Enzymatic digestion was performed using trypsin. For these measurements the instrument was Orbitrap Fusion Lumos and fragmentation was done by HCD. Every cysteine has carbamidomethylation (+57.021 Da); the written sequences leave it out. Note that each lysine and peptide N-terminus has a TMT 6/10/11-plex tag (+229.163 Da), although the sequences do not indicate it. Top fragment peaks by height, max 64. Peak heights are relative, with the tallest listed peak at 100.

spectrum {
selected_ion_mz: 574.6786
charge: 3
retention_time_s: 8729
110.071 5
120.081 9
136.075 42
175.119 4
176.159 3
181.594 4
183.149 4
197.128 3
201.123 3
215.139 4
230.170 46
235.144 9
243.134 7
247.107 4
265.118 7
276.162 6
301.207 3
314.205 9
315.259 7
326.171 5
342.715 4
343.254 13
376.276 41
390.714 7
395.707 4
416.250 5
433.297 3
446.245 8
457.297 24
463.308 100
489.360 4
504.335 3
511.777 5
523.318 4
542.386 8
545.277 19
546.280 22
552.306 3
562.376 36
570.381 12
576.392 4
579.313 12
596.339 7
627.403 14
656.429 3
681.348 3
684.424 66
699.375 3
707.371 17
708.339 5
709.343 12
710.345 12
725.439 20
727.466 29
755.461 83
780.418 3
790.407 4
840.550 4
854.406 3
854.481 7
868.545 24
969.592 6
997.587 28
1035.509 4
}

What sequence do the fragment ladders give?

The precursor m/z of 574.6786 at charge 3+ translates to a neutral mass of 1721.014 Da.

The y-ion series, read from the C-terminus, with a start of 19.018 (water plus a proton):
y1 376.276: +357.258 = K(+229.16)
y2 463.308: +87.032 = S
y3 562.376: +99.068 = V
y4 725.439: +163.063 = Y
y5 854.481: +129.042 = E
Subtract the last y ion from the whole peptide (MH+): 867.54 = an unresolved gap

Reading the b ions from the N-terminus, with a proton (1.007) as the start:
b1 343.254: +342.247 = L/I with the terminal +229.16
b2 457.297: +114.043 = N
b3 570.381: +113.084 = L/I
b4 627.403: +57.022 = G
b5 684.424: +57.021 = G
b6 755.461: +71.037 = A
b7 868.545: +113.084 = L/I
b8 997.587: +129.042 = E

The match is the peptide INIGGALEYVSK. Its calculated mass is 1721.013 Da. The masses do not tell L from I, so that choice is not read from the ladders.

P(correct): 99%
Interpreted peaks:
  376.28 y1
  463.31 y2
  562.38 y3
  725.44 y4
  854.48 y5
  343.25 b1
  457.30 b2
  570.38 b3
  627.40 b4
  684.42 b5
  755.46 b6
  868.55 b7
  997.59 b8
  315.26 a1
  542.39 a3
  656.43 a5
  727.47 a6
  840.55 a7
  969.59 a8
  215.14 internal LE-CO
  243.13 internal LE
  136.08 imm. Y
  230.17 intact tag